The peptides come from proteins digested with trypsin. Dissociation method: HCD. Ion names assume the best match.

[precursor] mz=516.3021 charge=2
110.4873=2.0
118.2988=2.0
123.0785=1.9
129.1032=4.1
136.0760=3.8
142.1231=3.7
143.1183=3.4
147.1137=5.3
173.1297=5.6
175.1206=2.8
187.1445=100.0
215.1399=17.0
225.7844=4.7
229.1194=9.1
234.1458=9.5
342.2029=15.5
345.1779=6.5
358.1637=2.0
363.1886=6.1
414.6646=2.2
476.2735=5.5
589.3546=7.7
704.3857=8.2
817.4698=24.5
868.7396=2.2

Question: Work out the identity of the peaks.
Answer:
147.1137	y1 +K
234.1458	y2 +S
363.1886	y3 +E
476.2735	y4 +L
589.3546	y5 +L
704.3857	y6 +D
817.4698	y7 +L
215.1399	b2 +TI
129.1032	y1-H2O
345.1779	y3-H2O
187.1445	a2
229.1194	int. LD
342.2029	int. ILD

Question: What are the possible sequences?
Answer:
1) TILDLLESK (prob. 99%)

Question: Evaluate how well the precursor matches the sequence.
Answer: The error is -1.3 ppm relative to the theoretical m/z of 516.3028.